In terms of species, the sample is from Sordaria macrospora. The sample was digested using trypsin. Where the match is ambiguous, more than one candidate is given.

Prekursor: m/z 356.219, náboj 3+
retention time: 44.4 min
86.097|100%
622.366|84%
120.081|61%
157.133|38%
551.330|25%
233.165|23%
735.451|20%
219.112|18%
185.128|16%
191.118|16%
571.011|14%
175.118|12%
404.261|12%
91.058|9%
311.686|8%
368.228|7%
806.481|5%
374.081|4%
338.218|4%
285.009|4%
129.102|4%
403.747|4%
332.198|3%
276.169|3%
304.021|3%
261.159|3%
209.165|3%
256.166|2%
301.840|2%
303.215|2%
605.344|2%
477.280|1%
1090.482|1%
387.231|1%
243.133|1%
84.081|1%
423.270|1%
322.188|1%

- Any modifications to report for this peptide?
  No, nothing to report.

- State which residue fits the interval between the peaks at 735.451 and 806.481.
  The interval measures 71.030 and matches alanine (A), residue mass 71.037.

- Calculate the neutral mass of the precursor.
  Subtract 1.00728 from the m/z and multiply the result by 3: 1065.635 Da.

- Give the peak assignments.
  y1 (175.118), y2 (303.215), y3 (404.261), y4 (551.330), y4^2 (276.169), y5 (622.366), y5^2 (311.686), y6 (735.451), y6^2 (368.228), y7 (806.481), y7^2 (403.747), y8^2 (477.280), b2 (261.159), b3 (332.198), y3-NH3 (387.231), y5-NH3 (605.344), a2 (233.165), int(AI-CO) (157.133), int(AI) (185.128), int(FA-CO) (191.118), int(FA) (219.112), int(AIA) (256.166), imm(K-NH3) (84.081), imm(L/I) (86.097), imm(F) (120.081)

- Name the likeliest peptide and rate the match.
  LFAIAFTKR
ID confidence: almost certain